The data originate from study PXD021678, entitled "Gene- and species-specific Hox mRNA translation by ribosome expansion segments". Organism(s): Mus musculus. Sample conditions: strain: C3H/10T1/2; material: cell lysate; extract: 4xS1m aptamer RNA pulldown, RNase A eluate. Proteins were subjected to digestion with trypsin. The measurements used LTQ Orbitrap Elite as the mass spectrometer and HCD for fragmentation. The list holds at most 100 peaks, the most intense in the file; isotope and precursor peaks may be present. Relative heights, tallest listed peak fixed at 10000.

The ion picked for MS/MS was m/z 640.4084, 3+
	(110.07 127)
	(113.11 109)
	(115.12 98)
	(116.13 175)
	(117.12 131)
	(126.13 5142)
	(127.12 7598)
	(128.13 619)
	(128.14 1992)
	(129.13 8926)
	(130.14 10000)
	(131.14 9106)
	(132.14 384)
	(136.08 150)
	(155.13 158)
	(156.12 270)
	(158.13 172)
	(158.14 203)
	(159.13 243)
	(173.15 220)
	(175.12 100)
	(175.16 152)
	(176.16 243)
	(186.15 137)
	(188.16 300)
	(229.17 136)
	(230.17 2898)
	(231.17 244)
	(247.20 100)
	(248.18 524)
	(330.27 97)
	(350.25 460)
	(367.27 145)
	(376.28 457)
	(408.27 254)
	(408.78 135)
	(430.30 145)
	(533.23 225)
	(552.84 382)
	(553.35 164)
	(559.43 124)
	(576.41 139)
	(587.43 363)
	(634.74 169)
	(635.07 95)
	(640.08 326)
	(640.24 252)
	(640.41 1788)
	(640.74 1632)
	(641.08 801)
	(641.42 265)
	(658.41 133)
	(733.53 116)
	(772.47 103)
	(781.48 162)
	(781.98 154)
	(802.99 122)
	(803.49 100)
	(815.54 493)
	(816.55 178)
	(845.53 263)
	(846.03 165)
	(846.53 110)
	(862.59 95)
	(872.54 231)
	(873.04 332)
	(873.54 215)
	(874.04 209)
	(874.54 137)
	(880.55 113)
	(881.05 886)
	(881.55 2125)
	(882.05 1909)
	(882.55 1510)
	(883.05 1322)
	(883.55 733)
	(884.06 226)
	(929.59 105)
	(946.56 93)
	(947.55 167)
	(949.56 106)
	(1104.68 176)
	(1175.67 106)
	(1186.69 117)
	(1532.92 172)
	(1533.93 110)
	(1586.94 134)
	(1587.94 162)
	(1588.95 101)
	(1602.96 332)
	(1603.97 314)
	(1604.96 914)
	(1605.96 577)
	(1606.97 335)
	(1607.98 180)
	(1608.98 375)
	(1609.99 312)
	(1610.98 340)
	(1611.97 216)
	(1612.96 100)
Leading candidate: [+229.1629]-K[+229.1629]LDNQEK[+229.1629]K[+229.1629]
Chance of being right: 99%
Modified residues: a TMT 6/10/11-plex tag on the N-terminus, a TMT 6/10/11-plex tag on K1, a TMT 6/10/11-plex tag on K7 and a TMT 6/10/11-plex tag on K8; Elemental formula: C74[13C]16H155N17[15N]4O23; Share of listed intensity explained: 72%; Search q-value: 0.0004
Peaks accounted for: 376.28 -> y1+; 733.53 -> y2+; 367.27 -> y2++; 862.59 -> y3+; 1104.68 -> y5+; 552.84 -> y5++; 587.43 -> b1+; 815.54 -> b3+; 408.27 -> b3++; 929.59 -> b4+; 1186.69 -> b6+; 559.43 -> a1+; 634.74 -> parent-NH3+++; 640.41 -> parent+++; 230.17 -> tag ion; 126.13 -> reporter; 127.12 -> reporter; 128.13 -> reporter; 128.14 -> reporter; 129.13 -> reporter; 130.14 -> reporter; 131.14 -> reporter; 132.14 -> reporter iso1; 231.17 -> tag ion iso1; 408.78 -> b3++ iso1; 553.35 -> y5++ iso1; 635.07 -> parent-NH3+++ iso1; 640.74 -> parent+++ iso1; 641.08 -> parent+++ iso2; 641.42 -> parent+++ iso3; 816.55 -> b3+ iso1